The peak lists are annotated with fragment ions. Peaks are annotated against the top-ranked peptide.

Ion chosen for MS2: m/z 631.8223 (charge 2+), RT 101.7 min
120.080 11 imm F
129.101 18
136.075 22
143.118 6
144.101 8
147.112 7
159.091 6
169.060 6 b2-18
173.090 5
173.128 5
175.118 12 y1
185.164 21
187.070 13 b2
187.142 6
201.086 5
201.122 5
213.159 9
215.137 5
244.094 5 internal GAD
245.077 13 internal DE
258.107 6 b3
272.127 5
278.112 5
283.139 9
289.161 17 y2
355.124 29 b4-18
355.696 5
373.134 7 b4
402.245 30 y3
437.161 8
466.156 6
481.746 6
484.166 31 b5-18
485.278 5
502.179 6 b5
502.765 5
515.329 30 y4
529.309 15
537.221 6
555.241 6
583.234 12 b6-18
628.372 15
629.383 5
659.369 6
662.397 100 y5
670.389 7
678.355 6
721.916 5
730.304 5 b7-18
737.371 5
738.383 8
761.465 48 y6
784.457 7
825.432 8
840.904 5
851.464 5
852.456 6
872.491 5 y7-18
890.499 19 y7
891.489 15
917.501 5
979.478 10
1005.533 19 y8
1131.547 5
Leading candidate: EGADEVFLLNR (confidence 0.99)
Elemental formula: C55H87N15O19; Precursor error: -0.2 ppm; Explained intensity: 56%; Cleavages seen: 9 of 10; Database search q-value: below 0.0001; Protein match: Multifunctional fusion protein (aroE, C0D2Z6); Residues: 144-154; Precursor neutral mass: 1261.630 Da; Order not fixed by the main ion series: E1-G2

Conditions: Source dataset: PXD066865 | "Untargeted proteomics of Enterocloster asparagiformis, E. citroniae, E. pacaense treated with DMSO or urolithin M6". The sample: material: cell lysate; treatment: vehicle (DMSO); time: 4 h. For digestion, trypsin was used. Mass spectrometer used: Orbitrap Fusion.